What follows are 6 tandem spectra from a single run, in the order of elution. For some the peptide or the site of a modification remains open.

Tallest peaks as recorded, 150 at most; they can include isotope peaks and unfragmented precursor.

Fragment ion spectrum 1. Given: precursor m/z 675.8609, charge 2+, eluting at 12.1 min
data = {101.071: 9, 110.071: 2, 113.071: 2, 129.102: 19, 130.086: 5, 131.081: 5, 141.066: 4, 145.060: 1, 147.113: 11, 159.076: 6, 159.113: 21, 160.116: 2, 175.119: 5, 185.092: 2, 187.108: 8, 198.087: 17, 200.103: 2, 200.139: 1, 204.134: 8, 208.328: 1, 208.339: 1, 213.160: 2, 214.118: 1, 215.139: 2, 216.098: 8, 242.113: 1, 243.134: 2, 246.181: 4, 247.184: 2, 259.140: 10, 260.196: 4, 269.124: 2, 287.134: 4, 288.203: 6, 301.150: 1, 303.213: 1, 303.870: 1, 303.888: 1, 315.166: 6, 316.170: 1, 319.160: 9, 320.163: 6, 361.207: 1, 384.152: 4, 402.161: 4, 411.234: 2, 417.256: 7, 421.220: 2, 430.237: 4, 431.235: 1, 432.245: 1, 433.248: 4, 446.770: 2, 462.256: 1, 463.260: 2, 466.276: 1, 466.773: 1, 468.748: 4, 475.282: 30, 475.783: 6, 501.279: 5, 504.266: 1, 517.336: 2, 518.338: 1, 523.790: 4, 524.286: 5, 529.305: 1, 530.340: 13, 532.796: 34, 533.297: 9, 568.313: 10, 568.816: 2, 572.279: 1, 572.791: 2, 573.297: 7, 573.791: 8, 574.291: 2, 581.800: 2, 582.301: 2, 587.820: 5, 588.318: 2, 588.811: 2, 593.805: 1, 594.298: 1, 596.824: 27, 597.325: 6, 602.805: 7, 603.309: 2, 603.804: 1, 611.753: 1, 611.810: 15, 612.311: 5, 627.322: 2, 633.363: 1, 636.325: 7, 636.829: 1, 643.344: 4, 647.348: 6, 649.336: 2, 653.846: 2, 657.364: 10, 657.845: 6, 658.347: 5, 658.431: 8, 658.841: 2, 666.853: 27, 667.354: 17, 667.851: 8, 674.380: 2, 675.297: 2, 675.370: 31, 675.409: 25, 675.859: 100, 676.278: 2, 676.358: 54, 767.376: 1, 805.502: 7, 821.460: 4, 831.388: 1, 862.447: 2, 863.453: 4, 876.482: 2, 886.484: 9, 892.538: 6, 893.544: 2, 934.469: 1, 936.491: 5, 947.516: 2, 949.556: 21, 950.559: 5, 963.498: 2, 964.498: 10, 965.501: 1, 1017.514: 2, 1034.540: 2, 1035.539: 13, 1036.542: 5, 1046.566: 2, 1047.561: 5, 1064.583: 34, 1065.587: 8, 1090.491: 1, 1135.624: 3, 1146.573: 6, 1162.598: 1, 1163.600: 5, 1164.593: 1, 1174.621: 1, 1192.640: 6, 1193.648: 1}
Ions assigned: 147.113 is y1, 303.213 is y2, 417.256 is y3, 530.340 is y4, 658.431 is y5, 805.502 is y6, 892.538 is y7, 446.770 is y7++, 949.556 is y8, 475.282 is y8++, 1064.583 is y9, 532.796 is y9++, 1135.624 is y10, 568.313 is y10++, 1192.640 is y11, 596.824 is y11++, 647.348 is y12++, 159.076 is b2, 216.098 is b3, 287.134 is b4, 402.161 is b5, 934.469 is b10, 602.805 is b12++, 129.102 is y1-H2O, 130.086 is y1-NH3, 466.276 is y8-H2O++, 1046.566 is y9-H2O, 1047.561 is y9-NH3, 523.790 is y9-H2O++, 524.286 is y9-NH3++, 1174.621 is y11-H2O, 587.820 is y11-H2O++, 141.066 is b2-H2O, 198.087 is b3-H2O, 269.124 is b4-H2O, 384.152 is b5-H2O, 593.805 is b12-H2O++, 594.298 is b12-NH3++, 131.081 is a2, 259.140 is a4, 666.853 is precursor-H2O++, 675.859 is precursor++, 145.060 is int. GS, 475.783 is y8++ isotope, 533.297 is y9++ isotope, 568.816 is y10++ isotope, 588.318 is y11-H2O++ isotope, 597.325 is y11++ isotope, 603.309 is b12++ isotope, 667.354 is precursor-H2O++ isotope, 667.851 is precursor-H2O++ 2nd isotope, 676.358 is precursor++ isotope, 893.544 is y7 isotope, 950.559 is y8 isotope, 1065.587 is y9 isotope, 1193.648 is y11 isotope
Rank 1: GTGAN[+0.9840]GSFKLNRK (99%)
Modified residues: deamidation on N5
Matched intensity: 61%
Protein's organism: Homo sapiens

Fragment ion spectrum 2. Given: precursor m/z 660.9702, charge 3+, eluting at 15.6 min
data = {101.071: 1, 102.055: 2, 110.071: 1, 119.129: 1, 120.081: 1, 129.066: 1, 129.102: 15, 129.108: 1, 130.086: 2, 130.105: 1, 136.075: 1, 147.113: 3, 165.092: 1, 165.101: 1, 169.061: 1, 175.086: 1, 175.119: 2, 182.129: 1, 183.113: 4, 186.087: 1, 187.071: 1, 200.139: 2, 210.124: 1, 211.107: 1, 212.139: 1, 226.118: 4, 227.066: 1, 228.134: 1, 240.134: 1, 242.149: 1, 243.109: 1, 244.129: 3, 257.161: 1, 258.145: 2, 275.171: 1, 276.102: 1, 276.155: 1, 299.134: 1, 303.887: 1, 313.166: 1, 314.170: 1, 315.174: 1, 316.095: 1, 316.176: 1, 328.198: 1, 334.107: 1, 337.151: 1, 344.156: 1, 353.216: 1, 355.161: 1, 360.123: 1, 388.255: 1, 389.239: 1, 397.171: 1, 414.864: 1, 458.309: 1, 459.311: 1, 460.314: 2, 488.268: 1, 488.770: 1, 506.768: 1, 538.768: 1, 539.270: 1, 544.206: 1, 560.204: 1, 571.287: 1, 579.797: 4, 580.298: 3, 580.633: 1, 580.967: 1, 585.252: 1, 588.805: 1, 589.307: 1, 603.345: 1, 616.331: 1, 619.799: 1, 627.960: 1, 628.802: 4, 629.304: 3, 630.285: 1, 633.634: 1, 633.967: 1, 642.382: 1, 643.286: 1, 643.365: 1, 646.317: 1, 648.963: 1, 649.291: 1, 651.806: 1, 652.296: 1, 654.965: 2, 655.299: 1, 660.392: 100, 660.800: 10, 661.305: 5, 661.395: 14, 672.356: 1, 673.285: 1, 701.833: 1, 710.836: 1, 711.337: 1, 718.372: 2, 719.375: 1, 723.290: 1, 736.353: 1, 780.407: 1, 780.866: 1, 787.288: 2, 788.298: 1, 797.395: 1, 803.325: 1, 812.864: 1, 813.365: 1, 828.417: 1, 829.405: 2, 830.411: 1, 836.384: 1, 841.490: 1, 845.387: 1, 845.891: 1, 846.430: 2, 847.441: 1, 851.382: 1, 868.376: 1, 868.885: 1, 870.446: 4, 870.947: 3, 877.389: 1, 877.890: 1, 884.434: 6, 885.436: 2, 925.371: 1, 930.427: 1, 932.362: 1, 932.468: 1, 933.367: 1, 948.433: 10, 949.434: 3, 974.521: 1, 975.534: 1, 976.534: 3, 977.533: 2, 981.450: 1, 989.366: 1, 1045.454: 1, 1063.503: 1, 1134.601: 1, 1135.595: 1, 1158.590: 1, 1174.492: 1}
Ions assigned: 147.113 is y1, 275.171 is y2, 388.255 is y3, 603.345 is y5, 718.372 is y6, 846.430 is y7, 974.521 is y8, 588.805 is y9++, 646.317 is y10++, 710.836 is y11++, 812.864 is y13++, 877.389 is y14++, 228.134 is b2, 129.102 is y1-H2O, 130.086 is y1-NH3, 257.161 is y2-H2O, 258.145 is y2-NH3, 828.417 is y7-H2O, 829.405 is y7-NH3, 1158.590 is y9-H2O, 579.797 is y9-H2O++, 701.833 is y11-H2O++, 780.866 is y13-CH4SO++, 845.387 is y14-CH4SO++, 868.376 is y14-H2O++, 210.124 is b2-H2O, 211.107 is b2-NH3, 397.171 is b4-NH3, 544.206 is b5-NH3, 787.288 is b7-H2O, 989.366 is b8-H2O, 101.071 is a1, 200.139 is a2, 654.965 is precursor-H2O+++, 316.095 is int. EGM[+15.9949]-H2O, 334.107 is int. EGM[+15.9949], 102.055 is imm(E), 130.105 is y1-H2O isotope, 580.298 is y9-H2O++ isotope, 589.307 is y9++ isotope, 655.299 is precursor-H2O+++ isotope, 711.337 is y11++ isotope, 719.375 is y6 isotope, 788.298 is b7-H2O isotope, 813.365 is y13++ isotope, 830.411 is y7-NH3 isotope, 845.891 is y14-CH4SO++ isotope, 868.885 is y14-H2O++ isotope, 877.890 is y14++ isotope
Rank 1: QVEGM[+15.9949]EDW[+15.9949]KQDSQLQK (90%)
Modified residues: oxidation on M5 and oxidation on W8
Matched intensity: 23%
Protein's organism: Homo sapiens

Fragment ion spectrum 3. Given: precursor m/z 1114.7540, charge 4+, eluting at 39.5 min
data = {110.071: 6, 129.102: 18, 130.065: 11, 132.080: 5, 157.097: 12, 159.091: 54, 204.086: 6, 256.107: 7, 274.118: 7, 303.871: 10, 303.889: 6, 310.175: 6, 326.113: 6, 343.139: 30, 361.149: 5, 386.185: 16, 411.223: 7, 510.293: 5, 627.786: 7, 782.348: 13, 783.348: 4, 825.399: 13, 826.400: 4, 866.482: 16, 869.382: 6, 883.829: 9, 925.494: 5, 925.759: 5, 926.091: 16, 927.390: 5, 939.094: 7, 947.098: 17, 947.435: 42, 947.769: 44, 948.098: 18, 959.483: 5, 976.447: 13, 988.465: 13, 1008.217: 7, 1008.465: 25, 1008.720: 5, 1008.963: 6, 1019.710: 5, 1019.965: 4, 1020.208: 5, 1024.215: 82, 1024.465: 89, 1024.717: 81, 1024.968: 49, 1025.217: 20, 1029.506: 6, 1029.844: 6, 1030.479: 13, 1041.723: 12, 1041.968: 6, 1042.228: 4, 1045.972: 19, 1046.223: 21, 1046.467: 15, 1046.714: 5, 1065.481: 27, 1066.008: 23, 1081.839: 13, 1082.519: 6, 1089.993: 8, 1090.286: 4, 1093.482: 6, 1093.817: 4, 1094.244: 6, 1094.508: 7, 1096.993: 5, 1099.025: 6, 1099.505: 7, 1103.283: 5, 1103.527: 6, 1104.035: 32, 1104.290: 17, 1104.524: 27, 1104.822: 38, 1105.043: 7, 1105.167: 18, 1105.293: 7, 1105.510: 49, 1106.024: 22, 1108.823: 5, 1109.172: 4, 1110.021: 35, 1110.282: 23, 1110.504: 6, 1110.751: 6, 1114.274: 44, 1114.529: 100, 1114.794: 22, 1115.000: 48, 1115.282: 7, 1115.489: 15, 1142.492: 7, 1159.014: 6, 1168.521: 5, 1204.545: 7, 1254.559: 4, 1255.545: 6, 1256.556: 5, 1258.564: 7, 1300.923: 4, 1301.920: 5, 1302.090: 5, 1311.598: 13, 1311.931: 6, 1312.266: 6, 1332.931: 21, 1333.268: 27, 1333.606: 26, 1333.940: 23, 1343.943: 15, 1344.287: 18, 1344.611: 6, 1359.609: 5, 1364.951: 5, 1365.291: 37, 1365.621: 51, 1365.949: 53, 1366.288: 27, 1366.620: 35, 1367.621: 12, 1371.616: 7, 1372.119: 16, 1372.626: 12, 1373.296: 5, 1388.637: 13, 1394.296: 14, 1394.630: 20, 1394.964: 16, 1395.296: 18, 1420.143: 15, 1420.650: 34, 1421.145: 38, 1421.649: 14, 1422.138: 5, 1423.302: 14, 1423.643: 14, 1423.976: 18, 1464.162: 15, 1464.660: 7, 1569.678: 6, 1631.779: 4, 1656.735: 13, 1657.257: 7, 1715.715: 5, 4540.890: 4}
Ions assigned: 310.175 is y2, 411.223 is y3, 510.293 is y4, 825.399 is y7, 988.465 is y8, 1715.715 is y14, 1089.993 is y19++, 1258.564 is y22++, 1371.616 is y24++, 1420.143 is y25++, 947.098 is y25+++, 1364.951 is y36+++, 274.118 is b2, 361.149 is b3, 1142.492 is b10, 129.102 is y1-H2O, 256.107 is b2-H2O, 343.139 is b3-H2O, 110.071 is imm(H), 159.091 is imm(W), 826.400 is y7 isotope, 947.435 is y25+++ isotope, 947.769 is y25+++ 2nd isotope, 948.098 is y25+++ 3rd isotope, 1365.291 is y36+++ isotope, 1365.621 is y36+++ 2nd isotope, 1365.949 is y36+++ 3rd isotope, 1372.119 is y24++ isotope, 1372.626 is y24++ 2nd isotope, 1420.650 is y25++ isotope, 1421.145 is y25++ 2nd isotope, 1421.649 is y25++ 3rd isotope
Rank 1: WSSPPQC[+57.0215]EGLPC[+57.0215]KSPPEISHGVVAHM[+15.9949]SDSYQYGEEVTYK via the M+3 peak (80%); else WSSPPQC[+57.0215]EGLPC[+57.0215]KSPPEISHGVVAHM[+15.9949]SDSYQ[+0.9840]YGEEVTYK via the M+2 peak (10%)
Protein's organism: Homo sapiens

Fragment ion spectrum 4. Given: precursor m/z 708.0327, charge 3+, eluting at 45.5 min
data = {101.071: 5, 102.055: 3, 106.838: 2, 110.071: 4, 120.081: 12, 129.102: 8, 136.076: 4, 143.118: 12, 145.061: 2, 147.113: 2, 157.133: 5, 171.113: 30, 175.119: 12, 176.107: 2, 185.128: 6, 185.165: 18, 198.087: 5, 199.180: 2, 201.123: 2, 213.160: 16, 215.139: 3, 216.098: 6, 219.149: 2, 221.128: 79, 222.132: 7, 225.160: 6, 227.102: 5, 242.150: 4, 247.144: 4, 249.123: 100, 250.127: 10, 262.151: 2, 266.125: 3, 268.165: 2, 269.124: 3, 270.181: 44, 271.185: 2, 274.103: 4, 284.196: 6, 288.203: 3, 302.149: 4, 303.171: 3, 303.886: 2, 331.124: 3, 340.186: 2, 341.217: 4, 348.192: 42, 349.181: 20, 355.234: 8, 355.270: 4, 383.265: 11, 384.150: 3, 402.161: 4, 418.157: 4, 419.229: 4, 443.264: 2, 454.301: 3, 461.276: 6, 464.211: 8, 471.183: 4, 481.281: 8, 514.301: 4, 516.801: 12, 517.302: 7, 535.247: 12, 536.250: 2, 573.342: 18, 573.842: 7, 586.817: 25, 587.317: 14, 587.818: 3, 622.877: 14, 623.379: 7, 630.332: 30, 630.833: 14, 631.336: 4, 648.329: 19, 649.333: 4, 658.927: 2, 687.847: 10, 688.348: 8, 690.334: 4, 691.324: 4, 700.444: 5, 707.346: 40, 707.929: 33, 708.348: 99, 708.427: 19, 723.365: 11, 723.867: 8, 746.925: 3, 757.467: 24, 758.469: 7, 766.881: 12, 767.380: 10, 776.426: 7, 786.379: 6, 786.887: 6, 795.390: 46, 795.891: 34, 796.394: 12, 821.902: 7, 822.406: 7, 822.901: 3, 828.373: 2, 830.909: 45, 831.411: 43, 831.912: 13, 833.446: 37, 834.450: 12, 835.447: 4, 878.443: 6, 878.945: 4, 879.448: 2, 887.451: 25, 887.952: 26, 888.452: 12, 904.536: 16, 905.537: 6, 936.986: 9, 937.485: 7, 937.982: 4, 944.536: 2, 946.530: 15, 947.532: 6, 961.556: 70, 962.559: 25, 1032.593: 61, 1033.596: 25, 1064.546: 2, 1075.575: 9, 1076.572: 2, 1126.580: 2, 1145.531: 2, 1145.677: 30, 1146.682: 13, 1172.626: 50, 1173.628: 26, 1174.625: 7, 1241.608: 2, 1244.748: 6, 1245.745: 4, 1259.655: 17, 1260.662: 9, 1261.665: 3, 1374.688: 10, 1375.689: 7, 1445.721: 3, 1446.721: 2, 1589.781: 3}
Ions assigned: 175.119 is y1, 262.151 is y2, 349.181 is y3, 464.211 is y4, 535.247 is y5, 648.329 is y6, 776.426 is y7, 833.446 is y8, 946.530 is y9, 1075.575 is y10, 1172.626 is y11, 586.817 is y11++, 1259.655 is y12, 630.332 is y12++, 1374.688 is y13, 687.847 is y13++, 1445.721 is y14, 723.365 is y14++, 766.881 is y15++, 1589.781 is y16, 795.390 is y16++, 830.909 is y17++, 887.451 is y18++, 936.986 is y19++, 249.123 is b2, 348.192 is b3, 461.276 is b4, 786.379 is y16-H2O++, 821.902 is y17-H2O++, 443.264 is b4-H2O, 514.301 is b5-H2O, 878.443 is b18-NH3++, 221.128 is a2, 143.118 is int. LG-CO, 145.061 is int. GS, 157.133 is int. LA-CO, 171.113 is int. LG, 185.128 is int. LA, 185.165 is int. VL-CO, 198.087 is int. AGS-H2O, 213.160 is int. VL, 216.098 is int. AGS, 219.149 is int. FV-CO, 227.102 is int. PE, 242.150 is int. LAG, 247.144 is int. FV, 274.103 is int. SAD, 284.196 is int. VLA, 331.124 is int. GSAD, 340.186 is int. PEL, 341.217 is int. VLAG, 102.055 is imm(E), 120.081 is imm(F), 222.132 is a2 isotope, 250.127 is b2 isotope, 536.250 is y5 isotope, 587.317 is y11++ isotope, 587.818 is y11++ 2nd isotope, 630.833 is y12++ isotope, 631.336 is y12++ 2nd isotope, 649.333 is y6 isotope, 688.348 is y13++ isotope, 723.867 is y14++ isotope, 767.380 is y15++ isotope, 786.887 is y16-H2O++ isotope, 795.891 is y16++ isotope, 796.394 is y16++ 2nd isotope, 822.406 is y17-H2O++ isotope, 822.901 is y17-H2O++ 2nd isotope, 831.411 is y17++ isotope, 831.912 is y17++ 2nd isotope, 834.450 is y8 isotope, 835.447 is y8 2nd isotope, 878.945 is b18-NH3++ isotope, 879.448 is b18-NH3++ 2nd isotope, 887.952 is y18++ isotope, 888.452 is y18++ 2nd isotope, 937.485 is y19++ isotope, 937.982 is y19++ 2nd isotope, 947.532 is y9 isotope, 1076.572 is y10 isotope, 1173.628 is y11 isotope, 1174.625 is y11 2nd isotope, 1260.662 is y12 isotope, 1261.665 is y12 2nd isotope, 1375.689 is y13 isotope, 1446.721 is y14 isotope
Rank 1: TFVLAGSADSPELGKLADSSR via the M+1 peak (99%)
Modified residues: none
Matched intensity: 62%
Protein's organism: Homo sapiens

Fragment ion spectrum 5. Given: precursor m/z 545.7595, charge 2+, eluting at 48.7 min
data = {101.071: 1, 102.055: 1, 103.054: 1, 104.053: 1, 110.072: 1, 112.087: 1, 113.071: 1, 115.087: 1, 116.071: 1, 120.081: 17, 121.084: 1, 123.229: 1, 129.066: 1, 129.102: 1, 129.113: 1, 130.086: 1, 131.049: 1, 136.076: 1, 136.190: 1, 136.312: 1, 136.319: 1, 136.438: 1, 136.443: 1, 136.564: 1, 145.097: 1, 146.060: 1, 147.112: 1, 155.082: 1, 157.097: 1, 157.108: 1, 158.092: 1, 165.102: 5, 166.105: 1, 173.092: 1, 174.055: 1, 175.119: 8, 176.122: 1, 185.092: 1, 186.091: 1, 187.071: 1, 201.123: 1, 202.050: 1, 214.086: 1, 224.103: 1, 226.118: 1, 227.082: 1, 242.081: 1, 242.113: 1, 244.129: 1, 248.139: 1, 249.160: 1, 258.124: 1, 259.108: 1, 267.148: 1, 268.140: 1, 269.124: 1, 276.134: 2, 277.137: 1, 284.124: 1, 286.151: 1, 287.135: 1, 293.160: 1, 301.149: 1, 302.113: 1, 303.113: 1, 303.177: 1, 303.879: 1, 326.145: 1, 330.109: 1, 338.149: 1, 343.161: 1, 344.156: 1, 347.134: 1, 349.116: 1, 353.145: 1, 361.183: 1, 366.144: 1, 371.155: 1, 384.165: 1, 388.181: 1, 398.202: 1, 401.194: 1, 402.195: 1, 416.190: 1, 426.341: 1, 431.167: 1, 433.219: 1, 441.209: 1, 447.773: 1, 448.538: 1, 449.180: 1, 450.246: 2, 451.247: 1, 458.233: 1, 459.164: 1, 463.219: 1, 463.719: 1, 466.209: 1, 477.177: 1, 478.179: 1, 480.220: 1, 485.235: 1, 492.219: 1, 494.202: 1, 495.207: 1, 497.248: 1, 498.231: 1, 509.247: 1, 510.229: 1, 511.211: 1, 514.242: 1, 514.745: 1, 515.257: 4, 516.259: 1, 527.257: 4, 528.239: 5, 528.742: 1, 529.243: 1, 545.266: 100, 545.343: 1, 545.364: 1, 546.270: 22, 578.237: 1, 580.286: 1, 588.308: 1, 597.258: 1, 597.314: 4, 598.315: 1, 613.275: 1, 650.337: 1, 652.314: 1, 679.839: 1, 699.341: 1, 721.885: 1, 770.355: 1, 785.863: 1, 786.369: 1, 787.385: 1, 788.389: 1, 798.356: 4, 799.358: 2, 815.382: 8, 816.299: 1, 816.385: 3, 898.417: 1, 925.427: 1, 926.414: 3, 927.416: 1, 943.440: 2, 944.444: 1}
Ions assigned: 175.119 is y1, 303.177 is y2, 450.246 is y3, 597.314 is y4, 815.382 is y5, 943.440 is y6, 276.134 is b2, 494.202 is b3, 157.108 is y1-H2O, 158.092 is y1-NH3, 286.151 is y2-NH3, 433.219 is y3-NH3, 580.286 is y4-NH3, 798.356 is y5-NH3, 926.414 is y6-NH3, 258.124 is b2-H2O, 259.108 is b2-NH3, 477.177 is b3-NH3, 248.139 is a2, 466.209 is a3, 338.149 is int. W[+31.9898]F-CO, 347.134 is int. QW[+31.9898], 366.144 is int. W[+31.9898]F, 101.071 is imm(Q), 112.087 is imm(R-NH3), 120.081 is imm(F), 129.113 is imm(R), 121.084 is imm(F) isotope, 176.122 is y1 isotope, 277.137 is b2 isotope, 451.247 is y3 isotope, 478.179 is b3-NH3 isotope, 495.207 is b3 isotope, 598.315 is y4 isotope, 799.358 is y5-NH3 isotope, 816.385 is y5 isotope, 927.416 is y6-NH3 isotope, 944.444 is y6 isotope
Rank 1: FQW[+31.9898]FFQR (90%)
Modified residues: dioxidation on W3
Matched intensity: 28%
Protein's organism: Homo sapiens

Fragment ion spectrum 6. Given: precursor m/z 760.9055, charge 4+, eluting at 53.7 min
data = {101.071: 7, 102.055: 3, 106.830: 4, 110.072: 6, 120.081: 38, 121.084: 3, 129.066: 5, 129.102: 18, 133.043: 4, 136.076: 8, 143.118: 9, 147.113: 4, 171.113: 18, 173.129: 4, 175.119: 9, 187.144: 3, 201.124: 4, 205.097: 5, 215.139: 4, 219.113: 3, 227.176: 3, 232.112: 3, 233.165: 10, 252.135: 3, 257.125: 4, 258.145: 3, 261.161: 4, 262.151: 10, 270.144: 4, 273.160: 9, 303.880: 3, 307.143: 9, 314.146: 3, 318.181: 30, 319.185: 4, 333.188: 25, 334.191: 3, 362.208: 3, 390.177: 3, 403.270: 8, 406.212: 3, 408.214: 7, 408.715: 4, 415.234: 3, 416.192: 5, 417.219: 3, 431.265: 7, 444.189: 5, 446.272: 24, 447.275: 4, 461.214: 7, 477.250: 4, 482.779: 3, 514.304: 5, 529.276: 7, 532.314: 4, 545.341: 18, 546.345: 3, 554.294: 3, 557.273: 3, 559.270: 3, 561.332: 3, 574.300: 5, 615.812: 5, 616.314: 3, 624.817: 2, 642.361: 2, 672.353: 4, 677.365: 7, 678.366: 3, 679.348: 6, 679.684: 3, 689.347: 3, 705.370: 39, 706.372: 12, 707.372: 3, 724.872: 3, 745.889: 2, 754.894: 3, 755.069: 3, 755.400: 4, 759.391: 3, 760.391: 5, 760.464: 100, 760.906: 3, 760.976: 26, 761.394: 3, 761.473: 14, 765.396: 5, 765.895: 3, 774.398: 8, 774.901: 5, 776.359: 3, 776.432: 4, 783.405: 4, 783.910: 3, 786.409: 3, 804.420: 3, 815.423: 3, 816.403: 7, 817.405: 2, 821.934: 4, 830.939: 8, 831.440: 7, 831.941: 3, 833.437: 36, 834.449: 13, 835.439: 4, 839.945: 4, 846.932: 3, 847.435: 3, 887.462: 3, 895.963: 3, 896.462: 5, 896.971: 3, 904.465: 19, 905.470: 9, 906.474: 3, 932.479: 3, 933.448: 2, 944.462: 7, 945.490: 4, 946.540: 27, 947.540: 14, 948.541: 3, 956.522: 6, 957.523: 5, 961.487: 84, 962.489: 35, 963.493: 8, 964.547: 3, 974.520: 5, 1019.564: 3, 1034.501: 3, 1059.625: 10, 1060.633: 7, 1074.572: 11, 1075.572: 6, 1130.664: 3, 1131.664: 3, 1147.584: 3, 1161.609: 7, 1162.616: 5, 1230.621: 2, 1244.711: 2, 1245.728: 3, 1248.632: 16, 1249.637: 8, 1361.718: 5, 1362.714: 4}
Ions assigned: 175.119 is y1, 262.151 is y2, 333.188 is y3, 446.272 is y4, 545.341 is y5, 705.370 is y6, 833.437 is y7, 417.219 is y7++, 904.465 is y8, 961.487 is y9, 1074.572 is y10, 1161.609 is y11, 1248.632 is y12, 624.817 is y12++, 1361.718 is y13, 171.113 is b2, 318.181 is b3, 431.265 is b4, 532.314 is b5, 804.420 is b9, 783.405 is b17++, 839.945 is b18++, 815.423 is y7-H2O, 816.403 is y7-NH3, 408.214 is y7-H2O++, 944.462 is y9-NH3, 529.276 is y10-NH3++, 1230.621 is y12-H2O, 615.812 is y12-H2O++, 672.353 is y13-H2O++, 514.304 is b5-H2O, 786.409 is b9-H2O, 956.522 is b11-H2O, 774.398 is b17-H2O++, 830.939 is b18-H2O++, 143.118 is a2, 403.270 is a4, 776.432 is a9, 129.066 is int. GA, 173.129 is int. LS-CO, 187.144 is int. IT-CO, 201.124 is int. LS, 215.139 is int. IT, 219.113 is int. AF, 227.176 is int. LL, 233.165 is int. FI-CO, 257.125 is int. GAQ, 258.145 is int. SLG, 261.161 is int. FI, 362.208 is int. FIT, 390.177 is int. GKGM[+15.9949], 101.071 is imm(Q), 120.081 is imm(F), 133.043 is imm(C(cam)), 121.084 is imm(F) isotope, 319.185 is b3 isotope, 334.191 is y3 isotope, 408.715 is y7-H2O++ isotope, 447.275 is y4 isotope, 546.345 is y5 isotope, 616.314 is y12-H2O++ isotope, 706.372 is y6 isotope, 707.372 is y6 2nd isotope, 774.901 is b17-H2O++ isotope, 783.910 is b17++ isotope, 817.405 is y7-NH3 isotope, 831.440 is b18-H2O++ isotope, 831.941 is b18-H2O++ 2nd isotope, 905.470 is y8 isotope, 906.474 is y8 2nd isotope, 957.523 is b11-H2O isotope, 962.489 is y9 isotope, 963.493 is y9 2nd isotope, 1075.572 is y10 isotope, 1162.616 is y11 isotope, 1249.637 is y12 isotope, 1362.714 is y13 isotope
Rank 1: VAFITGGGTGLGKGM[+15.9949]TTLLSSLGAQC[+57.0215]VIASR via the M+1 peak (99%)
Modified residues: oxidation on M15 and carbamidomethylation on C26
Matched intensity: 60%
Protein's organism: Homo sapiens

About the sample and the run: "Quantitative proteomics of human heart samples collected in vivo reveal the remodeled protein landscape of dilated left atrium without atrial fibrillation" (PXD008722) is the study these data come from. The specimen is from Homo sapiens. Recorded for this sample: material: right atrium biopsy; clinical group: mitral valve regurgitation; fraction: 7. The digestion used trypsin. MS/MS on Q Exactive, fragmentation by HCD.